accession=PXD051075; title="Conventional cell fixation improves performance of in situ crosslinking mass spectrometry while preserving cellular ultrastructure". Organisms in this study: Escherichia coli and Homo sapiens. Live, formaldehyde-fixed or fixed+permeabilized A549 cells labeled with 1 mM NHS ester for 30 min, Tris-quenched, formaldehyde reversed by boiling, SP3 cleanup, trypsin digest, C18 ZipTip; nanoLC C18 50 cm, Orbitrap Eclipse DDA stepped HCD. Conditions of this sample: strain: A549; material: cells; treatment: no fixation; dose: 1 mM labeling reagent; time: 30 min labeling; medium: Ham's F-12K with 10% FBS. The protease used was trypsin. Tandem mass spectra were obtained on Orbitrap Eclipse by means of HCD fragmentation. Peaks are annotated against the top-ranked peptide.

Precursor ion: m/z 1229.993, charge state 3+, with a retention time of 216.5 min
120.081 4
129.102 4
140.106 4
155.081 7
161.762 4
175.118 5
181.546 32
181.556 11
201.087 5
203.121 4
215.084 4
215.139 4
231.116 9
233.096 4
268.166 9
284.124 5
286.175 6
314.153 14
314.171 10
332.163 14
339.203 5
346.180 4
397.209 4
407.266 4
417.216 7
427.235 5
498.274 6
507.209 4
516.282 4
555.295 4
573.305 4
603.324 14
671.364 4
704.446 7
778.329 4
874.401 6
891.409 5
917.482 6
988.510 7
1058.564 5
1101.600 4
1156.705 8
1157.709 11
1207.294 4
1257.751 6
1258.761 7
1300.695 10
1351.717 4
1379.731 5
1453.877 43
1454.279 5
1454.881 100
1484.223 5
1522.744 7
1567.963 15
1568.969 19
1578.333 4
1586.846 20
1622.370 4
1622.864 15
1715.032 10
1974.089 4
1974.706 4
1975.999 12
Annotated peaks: 175.118 y1 +R, 603.324 y5, 917.482 y8 +SQV, 988.510 y9 +A, 1101.600 y10 +L, 1522.744 y13 +C[Carbamidomethyl]NF, 1975.999 y17, 1300.695 y23++, 1379.731 y25++ +GT, 1586.846 y29++, 1622.370 y30++ +A, 231.116 b2 +VM, 332.163 b3 +T, 516.282 b5 +IA, 1578.333 y29-NH3++, 314.153 b3-H2O, 427.235 b4-H2O, 498.274 b5-H2O, 203.121 a2, 268.166 int(PGL), 286.175 int(TIA), 339.203 int(IAPG), 346.180 int(MTI), 417.216 int(MTIA), 573.305 int(PGLFGT), 120.081 F immonium
Peptide call: VMTIAPGLFGTPLLTSLPEKVC[Carbamidomethyl]NFLASQVPFPSR
Estimated confidence: 85%
Not ruled out: something else (15%)
Chemical formula: C170H271N41O46S2
From protein: 3-hydroxyacyl-CoA dehydrogenase type-2 (HSD17B10, Q99714)
Organism: Homo sapiens
Order taken from the database: V1-M2, P6-F9, G10-T11, P12-L17, P18-V21, C22-F24, S27-V29, P30-S33